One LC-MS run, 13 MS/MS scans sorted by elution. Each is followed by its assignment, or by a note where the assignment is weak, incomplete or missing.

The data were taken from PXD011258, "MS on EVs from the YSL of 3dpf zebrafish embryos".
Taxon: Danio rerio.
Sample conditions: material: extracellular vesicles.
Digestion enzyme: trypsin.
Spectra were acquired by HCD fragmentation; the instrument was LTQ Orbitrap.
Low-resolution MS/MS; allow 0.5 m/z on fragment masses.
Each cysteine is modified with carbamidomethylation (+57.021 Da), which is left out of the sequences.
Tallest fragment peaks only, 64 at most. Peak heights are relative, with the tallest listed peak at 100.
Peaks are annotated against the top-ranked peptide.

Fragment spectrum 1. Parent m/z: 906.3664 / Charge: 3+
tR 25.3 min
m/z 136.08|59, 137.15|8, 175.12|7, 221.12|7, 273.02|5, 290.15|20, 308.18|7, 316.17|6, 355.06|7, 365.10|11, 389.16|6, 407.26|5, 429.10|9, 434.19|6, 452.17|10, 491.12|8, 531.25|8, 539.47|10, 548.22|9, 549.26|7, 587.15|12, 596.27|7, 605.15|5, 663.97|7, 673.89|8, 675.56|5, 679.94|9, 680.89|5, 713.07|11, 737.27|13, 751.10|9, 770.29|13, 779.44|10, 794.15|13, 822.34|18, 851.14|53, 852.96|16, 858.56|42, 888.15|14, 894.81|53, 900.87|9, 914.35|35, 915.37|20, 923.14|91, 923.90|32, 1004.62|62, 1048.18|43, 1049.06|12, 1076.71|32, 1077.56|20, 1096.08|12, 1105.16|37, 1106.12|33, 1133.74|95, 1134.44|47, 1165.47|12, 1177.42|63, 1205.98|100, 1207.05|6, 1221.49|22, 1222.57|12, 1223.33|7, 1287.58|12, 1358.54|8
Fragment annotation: none made
Top hit: unidentified

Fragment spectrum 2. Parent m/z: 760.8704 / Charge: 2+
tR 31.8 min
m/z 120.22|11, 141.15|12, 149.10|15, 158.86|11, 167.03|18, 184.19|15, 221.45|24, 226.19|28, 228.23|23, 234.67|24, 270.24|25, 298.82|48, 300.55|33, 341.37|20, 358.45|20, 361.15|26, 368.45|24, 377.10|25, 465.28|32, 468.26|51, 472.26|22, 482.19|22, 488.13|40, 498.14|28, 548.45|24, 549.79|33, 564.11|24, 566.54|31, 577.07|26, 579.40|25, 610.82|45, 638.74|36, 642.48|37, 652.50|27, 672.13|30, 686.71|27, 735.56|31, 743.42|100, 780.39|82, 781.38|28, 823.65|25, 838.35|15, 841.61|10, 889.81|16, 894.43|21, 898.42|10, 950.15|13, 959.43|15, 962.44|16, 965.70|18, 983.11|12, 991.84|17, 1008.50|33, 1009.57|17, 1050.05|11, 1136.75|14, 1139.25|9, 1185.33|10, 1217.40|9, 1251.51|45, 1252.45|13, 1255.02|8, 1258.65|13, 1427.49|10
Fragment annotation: none made
Top hit: not identified

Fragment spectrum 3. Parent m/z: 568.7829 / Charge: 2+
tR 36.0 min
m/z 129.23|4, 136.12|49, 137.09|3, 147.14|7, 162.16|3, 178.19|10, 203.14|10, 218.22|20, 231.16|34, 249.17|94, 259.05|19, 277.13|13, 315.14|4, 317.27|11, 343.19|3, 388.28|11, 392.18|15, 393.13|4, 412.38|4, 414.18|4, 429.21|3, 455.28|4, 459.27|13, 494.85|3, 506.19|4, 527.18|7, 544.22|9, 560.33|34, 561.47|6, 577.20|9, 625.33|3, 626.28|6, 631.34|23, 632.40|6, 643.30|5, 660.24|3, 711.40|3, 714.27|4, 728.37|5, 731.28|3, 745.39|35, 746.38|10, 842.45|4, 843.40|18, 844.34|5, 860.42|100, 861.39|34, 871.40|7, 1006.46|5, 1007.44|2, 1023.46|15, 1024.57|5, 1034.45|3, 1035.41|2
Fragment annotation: none made
Top hit: unidentified

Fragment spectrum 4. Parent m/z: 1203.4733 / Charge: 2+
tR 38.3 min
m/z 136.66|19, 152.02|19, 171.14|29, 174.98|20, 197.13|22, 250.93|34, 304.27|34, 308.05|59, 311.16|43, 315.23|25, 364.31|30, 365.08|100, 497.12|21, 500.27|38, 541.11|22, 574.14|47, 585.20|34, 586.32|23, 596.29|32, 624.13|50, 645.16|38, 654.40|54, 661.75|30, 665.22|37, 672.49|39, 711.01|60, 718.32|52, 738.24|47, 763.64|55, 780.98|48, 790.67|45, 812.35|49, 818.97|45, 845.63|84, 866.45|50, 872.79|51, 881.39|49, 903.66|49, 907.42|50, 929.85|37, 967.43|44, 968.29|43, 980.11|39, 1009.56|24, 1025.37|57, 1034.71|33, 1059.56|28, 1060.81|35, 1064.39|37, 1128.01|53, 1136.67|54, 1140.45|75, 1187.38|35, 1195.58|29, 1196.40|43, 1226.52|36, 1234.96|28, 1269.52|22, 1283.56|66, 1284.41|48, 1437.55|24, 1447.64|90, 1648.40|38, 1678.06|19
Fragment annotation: none made
Top hit: none found

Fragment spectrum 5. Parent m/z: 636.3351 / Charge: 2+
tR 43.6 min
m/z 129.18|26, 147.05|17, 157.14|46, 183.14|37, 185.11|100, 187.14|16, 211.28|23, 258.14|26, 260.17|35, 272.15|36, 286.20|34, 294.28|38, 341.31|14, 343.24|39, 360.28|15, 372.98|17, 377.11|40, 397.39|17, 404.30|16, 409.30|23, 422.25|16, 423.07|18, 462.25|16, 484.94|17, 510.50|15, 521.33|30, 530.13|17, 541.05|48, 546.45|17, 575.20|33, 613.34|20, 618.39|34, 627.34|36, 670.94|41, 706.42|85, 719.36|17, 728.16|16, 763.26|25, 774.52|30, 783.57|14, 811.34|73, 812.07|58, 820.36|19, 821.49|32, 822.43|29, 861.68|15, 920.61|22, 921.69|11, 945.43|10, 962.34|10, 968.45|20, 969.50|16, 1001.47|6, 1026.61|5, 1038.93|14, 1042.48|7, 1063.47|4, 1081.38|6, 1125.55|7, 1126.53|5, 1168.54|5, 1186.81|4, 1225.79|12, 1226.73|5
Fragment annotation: none made
Top hit: no reliable match

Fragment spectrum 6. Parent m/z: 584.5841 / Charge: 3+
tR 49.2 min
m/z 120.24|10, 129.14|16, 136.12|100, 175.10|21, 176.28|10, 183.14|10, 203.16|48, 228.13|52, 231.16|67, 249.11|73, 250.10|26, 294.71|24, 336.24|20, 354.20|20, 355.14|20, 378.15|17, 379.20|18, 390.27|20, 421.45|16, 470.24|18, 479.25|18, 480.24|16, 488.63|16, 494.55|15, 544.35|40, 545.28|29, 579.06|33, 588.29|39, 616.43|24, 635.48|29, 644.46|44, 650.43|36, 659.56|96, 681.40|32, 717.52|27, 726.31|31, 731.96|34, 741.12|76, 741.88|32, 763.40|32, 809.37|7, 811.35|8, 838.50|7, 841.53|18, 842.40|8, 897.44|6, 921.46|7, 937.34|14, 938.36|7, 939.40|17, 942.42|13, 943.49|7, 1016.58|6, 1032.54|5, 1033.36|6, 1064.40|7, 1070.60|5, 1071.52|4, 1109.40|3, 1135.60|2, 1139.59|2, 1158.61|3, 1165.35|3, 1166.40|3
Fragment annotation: none made
Top hit: unassigned

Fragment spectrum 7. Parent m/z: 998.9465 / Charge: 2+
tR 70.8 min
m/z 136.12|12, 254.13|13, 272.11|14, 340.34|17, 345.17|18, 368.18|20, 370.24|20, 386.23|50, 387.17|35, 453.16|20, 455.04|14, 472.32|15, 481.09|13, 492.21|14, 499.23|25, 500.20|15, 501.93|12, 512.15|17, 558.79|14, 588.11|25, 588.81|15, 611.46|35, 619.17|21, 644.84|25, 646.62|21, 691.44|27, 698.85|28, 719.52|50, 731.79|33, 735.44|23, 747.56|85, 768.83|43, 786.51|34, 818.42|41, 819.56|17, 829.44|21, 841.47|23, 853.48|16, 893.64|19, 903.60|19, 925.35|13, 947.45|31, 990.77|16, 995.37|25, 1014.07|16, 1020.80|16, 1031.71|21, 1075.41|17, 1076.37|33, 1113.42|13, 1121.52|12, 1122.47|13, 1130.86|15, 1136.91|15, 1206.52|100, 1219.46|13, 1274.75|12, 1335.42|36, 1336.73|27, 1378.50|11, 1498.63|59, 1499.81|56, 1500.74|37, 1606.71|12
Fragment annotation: none made
Top hit: unknown

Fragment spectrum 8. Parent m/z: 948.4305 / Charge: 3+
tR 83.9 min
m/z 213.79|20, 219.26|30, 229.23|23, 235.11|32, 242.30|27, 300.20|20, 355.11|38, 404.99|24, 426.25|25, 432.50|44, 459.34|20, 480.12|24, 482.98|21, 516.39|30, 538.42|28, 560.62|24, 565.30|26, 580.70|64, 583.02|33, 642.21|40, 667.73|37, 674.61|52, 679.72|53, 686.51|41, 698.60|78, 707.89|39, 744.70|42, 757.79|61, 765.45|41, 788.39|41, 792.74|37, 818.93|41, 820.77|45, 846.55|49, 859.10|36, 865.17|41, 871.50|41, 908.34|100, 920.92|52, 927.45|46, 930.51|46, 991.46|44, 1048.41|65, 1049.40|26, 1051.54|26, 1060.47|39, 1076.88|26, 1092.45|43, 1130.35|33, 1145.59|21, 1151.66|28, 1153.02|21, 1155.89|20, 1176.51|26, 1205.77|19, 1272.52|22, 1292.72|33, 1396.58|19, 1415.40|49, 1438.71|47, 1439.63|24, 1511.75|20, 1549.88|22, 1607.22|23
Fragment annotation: none made
Top hit: not identified

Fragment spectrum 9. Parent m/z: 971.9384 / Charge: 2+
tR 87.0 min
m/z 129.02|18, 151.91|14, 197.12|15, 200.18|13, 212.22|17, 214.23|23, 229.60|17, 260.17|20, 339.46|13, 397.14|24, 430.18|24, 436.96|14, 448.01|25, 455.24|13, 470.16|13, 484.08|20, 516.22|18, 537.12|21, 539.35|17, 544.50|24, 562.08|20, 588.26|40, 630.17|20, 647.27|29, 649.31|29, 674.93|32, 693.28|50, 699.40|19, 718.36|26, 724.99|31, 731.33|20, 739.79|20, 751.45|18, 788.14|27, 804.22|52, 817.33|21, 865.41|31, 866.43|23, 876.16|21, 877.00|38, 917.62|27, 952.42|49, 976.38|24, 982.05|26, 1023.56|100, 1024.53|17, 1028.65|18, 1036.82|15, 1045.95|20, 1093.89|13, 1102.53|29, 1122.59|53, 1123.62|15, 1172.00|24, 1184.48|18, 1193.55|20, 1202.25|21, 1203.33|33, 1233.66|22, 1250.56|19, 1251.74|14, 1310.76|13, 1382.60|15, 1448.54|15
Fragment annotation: none made
Top hit: unidentified

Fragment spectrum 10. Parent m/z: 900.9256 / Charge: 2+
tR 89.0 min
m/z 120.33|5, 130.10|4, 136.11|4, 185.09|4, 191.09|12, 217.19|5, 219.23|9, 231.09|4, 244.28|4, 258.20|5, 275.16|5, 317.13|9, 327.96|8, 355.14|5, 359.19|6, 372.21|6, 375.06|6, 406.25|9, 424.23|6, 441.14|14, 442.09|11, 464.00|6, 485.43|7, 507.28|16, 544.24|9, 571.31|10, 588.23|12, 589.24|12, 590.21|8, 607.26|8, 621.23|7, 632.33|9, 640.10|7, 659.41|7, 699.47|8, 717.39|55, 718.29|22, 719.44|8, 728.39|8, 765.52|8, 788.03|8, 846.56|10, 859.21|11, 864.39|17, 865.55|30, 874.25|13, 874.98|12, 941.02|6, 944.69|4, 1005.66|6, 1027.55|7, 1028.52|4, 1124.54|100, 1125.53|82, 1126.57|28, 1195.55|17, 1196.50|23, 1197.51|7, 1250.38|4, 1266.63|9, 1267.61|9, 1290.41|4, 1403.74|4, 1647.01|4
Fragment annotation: none made
Top hit: no confident match

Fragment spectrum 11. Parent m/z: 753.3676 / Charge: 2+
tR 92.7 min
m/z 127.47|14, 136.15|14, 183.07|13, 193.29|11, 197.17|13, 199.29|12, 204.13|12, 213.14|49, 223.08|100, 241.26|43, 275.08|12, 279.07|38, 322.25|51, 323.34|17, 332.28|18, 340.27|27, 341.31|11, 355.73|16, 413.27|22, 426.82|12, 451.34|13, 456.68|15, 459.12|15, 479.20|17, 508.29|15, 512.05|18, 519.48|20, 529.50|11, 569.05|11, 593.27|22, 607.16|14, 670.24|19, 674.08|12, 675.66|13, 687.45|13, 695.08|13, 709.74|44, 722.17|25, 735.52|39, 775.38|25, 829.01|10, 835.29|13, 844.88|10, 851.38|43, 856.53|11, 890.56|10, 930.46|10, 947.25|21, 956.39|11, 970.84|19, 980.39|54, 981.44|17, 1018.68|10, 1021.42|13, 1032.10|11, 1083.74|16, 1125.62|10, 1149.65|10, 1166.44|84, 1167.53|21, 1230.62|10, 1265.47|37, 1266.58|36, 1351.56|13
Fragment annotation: none made
Top hit: no peptide assigned

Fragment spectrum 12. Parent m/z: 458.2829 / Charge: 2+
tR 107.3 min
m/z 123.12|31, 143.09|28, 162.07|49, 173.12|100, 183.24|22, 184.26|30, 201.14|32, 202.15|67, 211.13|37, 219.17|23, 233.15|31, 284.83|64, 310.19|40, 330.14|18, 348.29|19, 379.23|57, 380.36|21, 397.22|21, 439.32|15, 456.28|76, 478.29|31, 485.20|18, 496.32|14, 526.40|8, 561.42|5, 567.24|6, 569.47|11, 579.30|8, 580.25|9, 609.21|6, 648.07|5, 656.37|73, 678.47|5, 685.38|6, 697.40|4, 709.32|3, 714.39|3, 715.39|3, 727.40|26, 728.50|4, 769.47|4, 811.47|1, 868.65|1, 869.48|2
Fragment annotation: none made
Top hit: none found

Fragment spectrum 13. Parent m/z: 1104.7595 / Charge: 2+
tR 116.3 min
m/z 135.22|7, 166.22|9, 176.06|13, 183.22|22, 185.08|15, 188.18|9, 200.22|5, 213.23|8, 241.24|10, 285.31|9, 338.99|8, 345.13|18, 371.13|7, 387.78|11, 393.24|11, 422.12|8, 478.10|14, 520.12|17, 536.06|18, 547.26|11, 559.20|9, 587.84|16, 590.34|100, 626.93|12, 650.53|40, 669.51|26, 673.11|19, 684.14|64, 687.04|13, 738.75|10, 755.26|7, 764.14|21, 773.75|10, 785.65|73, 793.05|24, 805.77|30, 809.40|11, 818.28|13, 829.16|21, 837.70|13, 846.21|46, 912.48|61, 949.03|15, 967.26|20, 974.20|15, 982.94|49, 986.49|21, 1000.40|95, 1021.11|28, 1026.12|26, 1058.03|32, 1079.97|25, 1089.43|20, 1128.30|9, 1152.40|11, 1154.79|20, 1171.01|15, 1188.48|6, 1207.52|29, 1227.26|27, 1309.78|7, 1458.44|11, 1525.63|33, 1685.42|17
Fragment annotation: none made
Top hit: no reliable match